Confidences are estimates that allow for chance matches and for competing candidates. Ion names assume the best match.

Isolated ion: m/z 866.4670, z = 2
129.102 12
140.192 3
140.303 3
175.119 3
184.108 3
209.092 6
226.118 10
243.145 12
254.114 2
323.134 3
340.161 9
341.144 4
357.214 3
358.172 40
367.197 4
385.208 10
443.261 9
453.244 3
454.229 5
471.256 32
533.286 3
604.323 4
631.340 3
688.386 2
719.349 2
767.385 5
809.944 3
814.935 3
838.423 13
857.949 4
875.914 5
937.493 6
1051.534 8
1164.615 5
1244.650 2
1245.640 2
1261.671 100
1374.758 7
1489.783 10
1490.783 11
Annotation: 175.119 -> y1+; 533.286 -> y4+; 604.323 -> y5+; 767.385 -> y6+; 838.423 -> y7+; 937.493 -> y8+; 1051.534 -> y9+; 1164.615 -> y10+; 1261.671 -> y11+; 631.340 -> y11++; 1374.758 -> y12+; 1489.783 -> y13+; 243.145 -> b2+; 358.172 -> b3+; 471.256 -> b4+; 1244.650 -> y11-NH3+; 226.118 -> b2-NH3+; 340.161 -> b3-H2O+; 341.144 -> b3-NH3+; 453.244 -> b4-H2O+; 454.229 -> b4-NH3+; 443.261 -> a4+; 857.949 -> parent-NH3++; 357.214 -> int. KDI; 1490.783 -> y13+ isotope
Match: NKDIPLNVAYAMLNR (0.99)
Chemical formula: C76H126N22O22S | Calculated mass: 1730.9138 Da | Explained intensity: 83% | Backbone bonds with an ion: 11 of 14 | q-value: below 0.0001 | Species: Akkermansia muciniphila | Stretches of unproven order: N1-K2, M12-N14

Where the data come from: The sample was taken from Akkermansia muciniphila ATCC BAA-835. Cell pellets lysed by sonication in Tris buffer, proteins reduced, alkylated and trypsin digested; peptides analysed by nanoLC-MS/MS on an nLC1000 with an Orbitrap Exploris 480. Sample conditions: strain: MucT (ATCC BAA-835); material: cells; medium: basal medium; treatment: vehicle control; time: 12 h. Cleavage enzyme: trypsin. Instrument: Orbitrap Exploris 480, HCD.